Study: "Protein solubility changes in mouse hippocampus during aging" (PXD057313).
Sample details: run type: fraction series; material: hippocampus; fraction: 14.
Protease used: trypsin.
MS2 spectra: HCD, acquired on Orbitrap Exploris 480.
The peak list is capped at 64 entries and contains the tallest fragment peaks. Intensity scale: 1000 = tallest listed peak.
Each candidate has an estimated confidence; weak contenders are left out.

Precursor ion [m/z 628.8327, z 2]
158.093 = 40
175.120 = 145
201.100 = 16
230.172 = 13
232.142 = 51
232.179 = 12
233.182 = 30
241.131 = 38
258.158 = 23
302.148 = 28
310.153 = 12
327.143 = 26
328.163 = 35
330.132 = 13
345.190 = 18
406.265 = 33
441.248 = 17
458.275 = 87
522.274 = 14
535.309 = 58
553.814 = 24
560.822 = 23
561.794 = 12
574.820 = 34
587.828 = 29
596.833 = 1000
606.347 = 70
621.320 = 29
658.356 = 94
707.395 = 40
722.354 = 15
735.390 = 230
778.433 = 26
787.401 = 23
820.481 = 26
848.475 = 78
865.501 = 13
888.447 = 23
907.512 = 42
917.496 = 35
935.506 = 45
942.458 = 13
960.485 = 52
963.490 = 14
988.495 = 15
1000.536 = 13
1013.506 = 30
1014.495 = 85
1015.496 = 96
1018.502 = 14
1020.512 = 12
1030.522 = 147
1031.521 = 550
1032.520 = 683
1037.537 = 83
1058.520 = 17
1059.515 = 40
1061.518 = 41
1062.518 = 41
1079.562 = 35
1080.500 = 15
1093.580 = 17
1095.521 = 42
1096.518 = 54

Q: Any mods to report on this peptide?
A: Yes. Present: a TMTpro tag on the N-terminus and oxidation on M7.

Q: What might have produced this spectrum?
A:
1. [TMTpro]-TEAELSM[Oxidation]R [99%]

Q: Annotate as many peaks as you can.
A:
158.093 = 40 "y1-NH3"
175.120 = 145 "y1"
201.100 = 16 "n/a"
230.172 = 13 "n/a"
232.142 = 51 "n/a"
232.179 = 12 "n/a"
233.182 = 30 "n/a"
241.131 = 38 "n/a"
258.158 = 23 "y2-CH4SO"
302.148 = 28 "n/a"
310.153 = 12 "n/a"
327.143 = 26 "n/a"
328.163 = 35 "n/a"
330.132 = 13 "n/a"
345.190 = 18 "y3-CH4SO"
406.265 = 33 "b1"
441.248 = 17 "n/a"
458.275 = 87 "y4-CH4SO"
522.274 = 14 "y4"
535.309 = 58 "b2"
553.814 = 24 "n/a"
560.822 = 23 "n/a"
561.794 = 12 "n/a"
574.820 = 34 "n/a"
587.828 = 29 "n/a"
596.833 = 1000 "prec-CH4SO++"
606.347 = 70 "b3"
621.320 = 29 "n/a"
658.356 = 94 "y6-CH4SO"
707.395 = 40 "a4"
722.354 = 15 "y6"
735.390 = 230 "b4"
778.433 = 26 "n/a"
787.401 = 23 "y7-CH4SO"
820.481 = 26 "a5"
848.475 = 78 "b5"
865.501 = 13 "n/a"
888.447 = 23 "n/a"
907.512 = 42 "a6"
917.496 = 35 "b6-H2O"
935.506 = 45 "b6"
942.458 = 13 "n/a"
960.485 = 52 "n/a"
963.490 = 14 "n/a"
988.495 = 15 "n/a"
1000.536 = 13 "n/a"
1013.506 = 30 "n/a"
1014.495 = 85 "n/a"
1015.496 = 96 "n/a"
1018.502 = 14 "n/a"
1020.512 = 12 "n/a"
1030.522 = 147 "n/a"
1031.521 = 550 "n/a"
1032.520 = 683 "n/a"
1037.537 = 83 "n/a"
1058.520 = 17 "n/a"
1059.515 = 40 "n/a"
1061.518 = 41 "n/a"
1062.518 = 41 "n/a"
1079.562 = 35 "n/a"
1080.500 = 15 "n/a"
1093.580 = 17 "n/a"
1095.521 = 42 "n/a"
1096.518 = 54 "n/a"

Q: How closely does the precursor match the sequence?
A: The m/z should be 628.8274 in theory, so the error is +8.4 ppm.